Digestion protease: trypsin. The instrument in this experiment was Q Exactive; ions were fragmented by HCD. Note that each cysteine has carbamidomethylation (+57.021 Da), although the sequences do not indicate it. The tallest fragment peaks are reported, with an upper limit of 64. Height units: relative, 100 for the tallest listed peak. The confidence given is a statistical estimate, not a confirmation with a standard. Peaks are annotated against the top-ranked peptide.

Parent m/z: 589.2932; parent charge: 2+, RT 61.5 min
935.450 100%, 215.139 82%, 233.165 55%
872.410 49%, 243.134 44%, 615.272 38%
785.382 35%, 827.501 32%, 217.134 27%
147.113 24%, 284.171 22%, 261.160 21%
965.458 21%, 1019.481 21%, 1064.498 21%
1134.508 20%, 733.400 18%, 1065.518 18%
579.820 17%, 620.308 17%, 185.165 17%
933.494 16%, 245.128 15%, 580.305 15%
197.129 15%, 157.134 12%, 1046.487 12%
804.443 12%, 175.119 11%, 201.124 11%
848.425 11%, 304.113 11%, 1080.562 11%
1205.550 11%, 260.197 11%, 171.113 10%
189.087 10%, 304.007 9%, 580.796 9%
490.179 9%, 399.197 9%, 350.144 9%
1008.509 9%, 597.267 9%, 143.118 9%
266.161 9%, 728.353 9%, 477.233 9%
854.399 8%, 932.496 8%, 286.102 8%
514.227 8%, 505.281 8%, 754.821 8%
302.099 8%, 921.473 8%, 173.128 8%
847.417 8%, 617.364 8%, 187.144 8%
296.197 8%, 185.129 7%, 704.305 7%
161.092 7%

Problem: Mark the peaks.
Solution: y1 +K (147.113), y2 +L (260.197), y4 +NM (505.281), y5 +D (620.308), y7 +DI (848.425), y8 +S (935.450), y9 +E (1064.498), b2 +LE (243.134), y9-H2O (1046.487), a2 (215.139)

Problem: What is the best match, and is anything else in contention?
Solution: LESDIDNMLK (99%)
Probable co-eluting peptide: IFTSDADFSGITDDHK, 3+, precursor 590.27. Ions: b2 (261.160), y2 (284.171), y3 (399.197), y4 (514.227), y5 (615.272), y6 (728.353), y7 (785.382), y8 (872.410), y9 (1019.481), y10 (1134.508), y11 (1205.550)